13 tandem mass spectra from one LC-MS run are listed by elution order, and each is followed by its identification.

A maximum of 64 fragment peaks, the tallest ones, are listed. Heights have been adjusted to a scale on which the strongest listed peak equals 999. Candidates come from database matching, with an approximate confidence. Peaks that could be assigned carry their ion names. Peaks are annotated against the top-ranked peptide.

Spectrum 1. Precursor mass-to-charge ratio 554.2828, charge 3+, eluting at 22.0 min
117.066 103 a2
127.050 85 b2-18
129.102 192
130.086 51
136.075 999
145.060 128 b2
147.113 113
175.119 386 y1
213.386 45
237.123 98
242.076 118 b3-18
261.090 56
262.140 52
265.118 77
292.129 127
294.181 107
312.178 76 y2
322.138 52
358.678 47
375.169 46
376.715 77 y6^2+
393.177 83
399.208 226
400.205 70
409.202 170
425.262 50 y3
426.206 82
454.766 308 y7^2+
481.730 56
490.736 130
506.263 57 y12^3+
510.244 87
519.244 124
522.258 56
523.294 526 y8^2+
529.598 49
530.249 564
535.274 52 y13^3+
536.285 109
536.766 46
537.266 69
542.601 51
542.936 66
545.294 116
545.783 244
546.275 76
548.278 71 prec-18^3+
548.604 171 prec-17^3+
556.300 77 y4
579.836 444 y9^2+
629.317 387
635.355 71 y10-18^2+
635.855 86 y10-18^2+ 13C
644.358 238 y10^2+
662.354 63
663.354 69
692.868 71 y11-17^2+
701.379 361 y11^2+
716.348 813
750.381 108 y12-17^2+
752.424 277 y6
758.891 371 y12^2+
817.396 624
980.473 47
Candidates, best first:
#1 GSDNELHRPVMIHR (99%)

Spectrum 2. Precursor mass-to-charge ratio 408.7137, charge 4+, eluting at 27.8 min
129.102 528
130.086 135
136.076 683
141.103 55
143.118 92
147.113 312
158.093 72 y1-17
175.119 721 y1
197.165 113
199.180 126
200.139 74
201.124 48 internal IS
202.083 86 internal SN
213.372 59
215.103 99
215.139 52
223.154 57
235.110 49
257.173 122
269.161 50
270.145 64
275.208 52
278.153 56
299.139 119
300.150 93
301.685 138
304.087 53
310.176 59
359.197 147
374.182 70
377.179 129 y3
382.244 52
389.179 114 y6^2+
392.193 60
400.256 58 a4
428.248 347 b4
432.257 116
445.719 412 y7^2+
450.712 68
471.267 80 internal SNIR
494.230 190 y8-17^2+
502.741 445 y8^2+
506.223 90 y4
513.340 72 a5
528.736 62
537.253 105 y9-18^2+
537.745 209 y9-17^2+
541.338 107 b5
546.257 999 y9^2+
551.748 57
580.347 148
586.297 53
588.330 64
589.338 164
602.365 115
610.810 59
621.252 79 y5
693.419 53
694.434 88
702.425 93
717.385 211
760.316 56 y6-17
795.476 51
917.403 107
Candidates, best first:
#1 KIEGISNIRDESDR (99%)

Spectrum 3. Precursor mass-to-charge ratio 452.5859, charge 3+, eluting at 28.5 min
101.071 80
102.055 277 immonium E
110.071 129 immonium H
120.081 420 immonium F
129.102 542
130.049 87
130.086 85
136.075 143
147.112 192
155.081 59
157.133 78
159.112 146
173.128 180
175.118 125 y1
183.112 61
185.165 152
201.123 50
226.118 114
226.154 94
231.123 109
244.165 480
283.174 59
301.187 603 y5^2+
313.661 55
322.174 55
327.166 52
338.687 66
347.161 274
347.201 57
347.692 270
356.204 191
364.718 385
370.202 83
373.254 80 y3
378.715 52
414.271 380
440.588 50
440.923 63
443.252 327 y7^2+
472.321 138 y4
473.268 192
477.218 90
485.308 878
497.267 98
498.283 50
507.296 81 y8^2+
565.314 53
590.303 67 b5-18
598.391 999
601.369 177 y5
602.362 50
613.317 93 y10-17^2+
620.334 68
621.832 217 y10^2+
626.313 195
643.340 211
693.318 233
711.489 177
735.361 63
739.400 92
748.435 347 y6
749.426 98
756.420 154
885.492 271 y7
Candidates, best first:
#1 INDKHFEVVVR (99%)
Looks chimeric with: KKEEQILALGPK (3+), giving y1 147.112, y2 244.165, y4 414.271, y5 485.308, y6 598.391, b5 643.340, b6 756.420

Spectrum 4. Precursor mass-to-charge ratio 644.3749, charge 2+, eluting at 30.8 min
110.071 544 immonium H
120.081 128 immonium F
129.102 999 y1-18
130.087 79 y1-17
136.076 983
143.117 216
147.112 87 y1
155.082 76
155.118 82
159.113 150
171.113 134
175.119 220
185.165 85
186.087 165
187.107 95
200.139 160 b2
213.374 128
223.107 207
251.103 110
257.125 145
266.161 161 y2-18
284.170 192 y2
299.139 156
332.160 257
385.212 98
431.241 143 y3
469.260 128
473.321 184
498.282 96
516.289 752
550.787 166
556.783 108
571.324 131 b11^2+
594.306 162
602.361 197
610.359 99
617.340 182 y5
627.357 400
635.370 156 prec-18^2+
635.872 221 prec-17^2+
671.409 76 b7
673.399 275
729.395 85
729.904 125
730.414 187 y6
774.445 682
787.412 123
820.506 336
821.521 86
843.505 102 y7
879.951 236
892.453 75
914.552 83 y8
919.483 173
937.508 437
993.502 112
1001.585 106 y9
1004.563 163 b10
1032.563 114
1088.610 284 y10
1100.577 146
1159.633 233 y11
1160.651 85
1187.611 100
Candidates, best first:
#1 KASSALISVFHK (99%)

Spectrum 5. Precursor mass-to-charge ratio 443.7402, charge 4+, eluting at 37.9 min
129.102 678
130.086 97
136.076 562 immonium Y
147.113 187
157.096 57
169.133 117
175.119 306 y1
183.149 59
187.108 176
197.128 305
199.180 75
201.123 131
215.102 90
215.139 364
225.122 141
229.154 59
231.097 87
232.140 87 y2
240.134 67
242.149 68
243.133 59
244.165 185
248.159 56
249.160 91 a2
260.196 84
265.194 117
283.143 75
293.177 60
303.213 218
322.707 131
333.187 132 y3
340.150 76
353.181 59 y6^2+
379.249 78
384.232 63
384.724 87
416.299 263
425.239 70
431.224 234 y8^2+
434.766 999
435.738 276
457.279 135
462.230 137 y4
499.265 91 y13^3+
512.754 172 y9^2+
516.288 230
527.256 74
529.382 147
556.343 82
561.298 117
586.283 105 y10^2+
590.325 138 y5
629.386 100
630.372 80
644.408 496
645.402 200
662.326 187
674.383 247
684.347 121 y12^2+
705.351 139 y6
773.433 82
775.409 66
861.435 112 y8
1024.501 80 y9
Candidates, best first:
#1 LYKPVFYGVDKETGR (99%)

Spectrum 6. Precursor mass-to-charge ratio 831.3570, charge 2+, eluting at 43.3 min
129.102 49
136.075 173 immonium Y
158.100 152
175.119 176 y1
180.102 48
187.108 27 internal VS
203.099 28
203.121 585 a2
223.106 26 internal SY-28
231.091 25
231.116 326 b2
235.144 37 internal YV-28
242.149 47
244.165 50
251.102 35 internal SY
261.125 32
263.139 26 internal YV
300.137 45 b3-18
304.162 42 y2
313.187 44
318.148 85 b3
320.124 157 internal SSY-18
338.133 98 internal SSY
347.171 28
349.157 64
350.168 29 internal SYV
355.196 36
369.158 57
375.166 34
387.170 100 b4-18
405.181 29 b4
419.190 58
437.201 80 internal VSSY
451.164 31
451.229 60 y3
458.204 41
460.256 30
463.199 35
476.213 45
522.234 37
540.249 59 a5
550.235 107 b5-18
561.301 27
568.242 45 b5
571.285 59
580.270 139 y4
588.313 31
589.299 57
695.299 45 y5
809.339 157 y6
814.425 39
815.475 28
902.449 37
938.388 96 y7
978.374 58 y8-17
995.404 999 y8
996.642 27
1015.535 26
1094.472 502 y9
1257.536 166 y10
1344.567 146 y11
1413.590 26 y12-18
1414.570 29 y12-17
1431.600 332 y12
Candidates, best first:
#1 MVSSYVGENDEFER (99%)

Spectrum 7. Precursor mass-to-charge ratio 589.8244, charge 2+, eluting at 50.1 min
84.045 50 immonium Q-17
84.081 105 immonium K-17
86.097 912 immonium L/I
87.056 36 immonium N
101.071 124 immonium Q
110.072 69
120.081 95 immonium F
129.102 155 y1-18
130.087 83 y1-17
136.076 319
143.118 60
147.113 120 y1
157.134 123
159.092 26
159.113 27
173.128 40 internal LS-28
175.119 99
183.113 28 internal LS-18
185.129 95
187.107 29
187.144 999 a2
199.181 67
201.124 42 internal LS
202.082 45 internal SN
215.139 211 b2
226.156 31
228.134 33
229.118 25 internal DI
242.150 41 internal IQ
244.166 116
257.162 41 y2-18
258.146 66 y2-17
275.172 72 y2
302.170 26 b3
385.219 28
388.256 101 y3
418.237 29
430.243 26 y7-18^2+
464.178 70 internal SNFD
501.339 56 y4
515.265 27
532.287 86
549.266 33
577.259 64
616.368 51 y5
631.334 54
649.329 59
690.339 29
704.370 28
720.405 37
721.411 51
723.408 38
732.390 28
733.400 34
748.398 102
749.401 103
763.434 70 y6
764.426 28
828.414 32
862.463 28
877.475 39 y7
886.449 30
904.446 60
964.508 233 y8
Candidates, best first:
#1 TLSNFDIIQK (99%)

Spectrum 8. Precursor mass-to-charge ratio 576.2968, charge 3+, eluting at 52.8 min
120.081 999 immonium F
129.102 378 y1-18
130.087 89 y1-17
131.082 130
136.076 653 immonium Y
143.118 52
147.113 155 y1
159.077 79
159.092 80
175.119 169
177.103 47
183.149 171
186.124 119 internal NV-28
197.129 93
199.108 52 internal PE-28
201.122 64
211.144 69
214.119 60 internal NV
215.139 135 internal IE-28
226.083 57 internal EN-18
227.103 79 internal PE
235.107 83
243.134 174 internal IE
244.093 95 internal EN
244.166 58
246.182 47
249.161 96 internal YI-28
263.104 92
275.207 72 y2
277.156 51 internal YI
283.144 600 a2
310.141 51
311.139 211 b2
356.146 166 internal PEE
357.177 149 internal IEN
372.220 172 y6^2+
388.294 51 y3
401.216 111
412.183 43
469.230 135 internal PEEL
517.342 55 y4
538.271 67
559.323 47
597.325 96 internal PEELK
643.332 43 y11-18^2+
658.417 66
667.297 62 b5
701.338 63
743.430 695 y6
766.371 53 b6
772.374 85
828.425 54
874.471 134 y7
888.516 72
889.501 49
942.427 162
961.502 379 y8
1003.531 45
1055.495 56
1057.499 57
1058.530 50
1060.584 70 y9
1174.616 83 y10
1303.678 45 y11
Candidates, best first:
#1 FYIENVSMPEELKK (99%)

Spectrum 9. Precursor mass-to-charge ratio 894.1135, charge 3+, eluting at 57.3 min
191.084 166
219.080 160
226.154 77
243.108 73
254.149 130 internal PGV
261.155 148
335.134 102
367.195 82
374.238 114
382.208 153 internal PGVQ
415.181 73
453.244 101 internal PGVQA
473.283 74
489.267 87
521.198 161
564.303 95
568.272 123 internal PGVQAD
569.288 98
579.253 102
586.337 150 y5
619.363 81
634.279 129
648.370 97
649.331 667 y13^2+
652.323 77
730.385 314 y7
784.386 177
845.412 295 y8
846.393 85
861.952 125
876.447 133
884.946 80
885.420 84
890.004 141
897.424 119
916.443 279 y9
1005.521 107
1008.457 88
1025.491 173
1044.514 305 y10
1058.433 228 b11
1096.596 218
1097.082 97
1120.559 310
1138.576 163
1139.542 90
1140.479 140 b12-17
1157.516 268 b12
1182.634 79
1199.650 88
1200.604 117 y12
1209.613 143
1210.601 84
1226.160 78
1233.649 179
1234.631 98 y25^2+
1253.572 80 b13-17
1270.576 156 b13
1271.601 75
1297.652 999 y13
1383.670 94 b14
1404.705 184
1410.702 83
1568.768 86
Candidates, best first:
#1 DPVTNDNTSGGVILPGVQADGSPNTVR (90%)
Looks chimeric with: ADIDYALQEAQTTYGK (2+), giving b4 415.181, y9 1025.491, y10 1138.576, y11 1209.613

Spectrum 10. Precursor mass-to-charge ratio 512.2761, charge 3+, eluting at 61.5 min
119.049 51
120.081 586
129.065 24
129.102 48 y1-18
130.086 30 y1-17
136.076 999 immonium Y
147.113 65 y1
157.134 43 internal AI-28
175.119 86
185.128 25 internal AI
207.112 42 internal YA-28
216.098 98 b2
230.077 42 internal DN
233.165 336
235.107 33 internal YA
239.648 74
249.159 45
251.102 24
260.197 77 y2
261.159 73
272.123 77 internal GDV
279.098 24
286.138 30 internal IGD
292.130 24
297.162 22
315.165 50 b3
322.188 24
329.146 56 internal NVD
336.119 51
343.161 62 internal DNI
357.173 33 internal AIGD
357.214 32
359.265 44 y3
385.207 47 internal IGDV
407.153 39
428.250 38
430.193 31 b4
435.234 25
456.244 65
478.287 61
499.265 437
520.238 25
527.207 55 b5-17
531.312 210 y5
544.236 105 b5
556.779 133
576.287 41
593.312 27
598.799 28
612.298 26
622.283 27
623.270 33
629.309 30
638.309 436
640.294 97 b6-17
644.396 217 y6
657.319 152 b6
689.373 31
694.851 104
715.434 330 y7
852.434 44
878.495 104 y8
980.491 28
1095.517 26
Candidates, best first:
#1 TNVDNIYAIGDVIK (99%)

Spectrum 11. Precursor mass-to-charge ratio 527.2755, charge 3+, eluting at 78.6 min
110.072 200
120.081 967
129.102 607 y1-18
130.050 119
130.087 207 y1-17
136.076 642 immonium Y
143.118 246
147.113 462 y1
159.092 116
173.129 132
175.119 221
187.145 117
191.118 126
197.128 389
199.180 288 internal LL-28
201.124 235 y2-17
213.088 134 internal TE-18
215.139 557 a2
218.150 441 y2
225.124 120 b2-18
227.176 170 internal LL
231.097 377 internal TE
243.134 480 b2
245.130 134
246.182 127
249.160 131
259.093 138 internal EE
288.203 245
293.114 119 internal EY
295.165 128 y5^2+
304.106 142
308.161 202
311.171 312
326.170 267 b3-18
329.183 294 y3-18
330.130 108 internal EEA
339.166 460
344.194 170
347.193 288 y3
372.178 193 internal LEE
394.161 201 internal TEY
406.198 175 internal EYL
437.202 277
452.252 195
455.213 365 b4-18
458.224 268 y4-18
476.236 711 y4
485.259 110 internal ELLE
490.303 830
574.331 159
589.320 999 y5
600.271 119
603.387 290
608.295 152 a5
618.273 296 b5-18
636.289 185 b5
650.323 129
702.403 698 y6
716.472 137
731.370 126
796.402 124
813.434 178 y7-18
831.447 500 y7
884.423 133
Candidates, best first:
#1 ELTEYLELLEEAK (99%)

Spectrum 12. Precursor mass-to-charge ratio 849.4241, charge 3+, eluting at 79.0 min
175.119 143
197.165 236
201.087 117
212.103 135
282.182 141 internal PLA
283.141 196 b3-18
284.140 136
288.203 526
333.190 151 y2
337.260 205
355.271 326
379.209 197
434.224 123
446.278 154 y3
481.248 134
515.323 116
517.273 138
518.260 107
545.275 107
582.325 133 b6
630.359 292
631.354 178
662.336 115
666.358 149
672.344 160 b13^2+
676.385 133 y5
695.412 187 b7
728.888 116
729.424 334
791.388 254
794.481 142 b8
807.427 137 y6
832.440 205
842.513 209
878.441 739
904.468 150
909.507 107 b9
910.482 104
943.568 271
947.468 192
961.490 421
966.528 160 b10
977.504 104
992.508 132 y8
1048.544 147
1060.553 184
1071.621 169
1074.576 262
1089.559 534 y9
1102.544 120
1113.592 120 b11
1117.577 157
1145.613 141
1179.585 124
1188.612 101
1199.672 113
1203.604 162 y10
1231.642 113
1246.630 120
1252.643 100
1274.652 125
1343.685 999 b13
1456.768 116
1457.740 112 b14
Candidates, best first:
#1 DGKPLALVDGFTENPNAMMVLWK (90%)
Looks chimeric with: KLLPWIDGLLDASEK (2+), giving b3 355.271, y4 434.224, y6 662.336, y8 832.440, y9 947.468, y10 1060.553, y11 1246.630, y13 1456.768

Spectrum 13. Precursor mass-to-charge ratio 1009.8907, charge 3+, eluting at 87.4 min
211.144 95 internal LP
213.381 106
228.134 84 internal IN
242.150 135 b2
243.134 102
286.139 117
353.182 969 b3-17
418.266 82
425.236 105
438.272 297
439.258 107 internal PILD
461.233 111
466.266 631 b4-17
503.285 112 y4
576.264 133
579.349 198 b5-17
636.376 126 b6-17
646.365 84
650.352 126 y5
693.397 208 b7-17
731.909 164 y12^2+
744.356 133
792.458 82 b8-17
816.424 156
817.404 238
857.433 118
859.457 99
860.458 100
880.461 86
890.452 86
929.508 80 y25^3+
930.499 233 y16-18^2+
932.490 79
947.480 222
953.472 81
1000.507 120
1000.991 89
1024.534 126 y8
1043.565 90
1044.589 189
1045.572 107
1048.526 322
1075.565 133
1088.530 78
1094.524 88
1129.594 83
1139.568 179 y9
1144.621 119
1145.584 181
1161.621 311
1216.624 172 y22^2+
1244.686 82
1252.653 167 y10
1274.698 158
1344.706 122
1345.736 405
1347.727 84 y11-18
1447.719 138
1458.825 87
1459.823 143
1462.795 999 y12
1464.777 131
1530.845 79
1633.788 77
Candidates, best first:
#1 QLQILGGVINNSNTLPILDNFLFDLQK (90%)

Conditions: The sample comes from Maribacter sp. MAR_2009_72. Sample details: strain: MAR_2009_72 (DSM 29384); material: cells; medium: HaHa_100V with 0.3 g/L casamino acids; treatment: galactose; dose: 2 g/L; time: harvest at OD600 0.25. Digestion: trypsin. Setup: Q Exactive HF, HCD.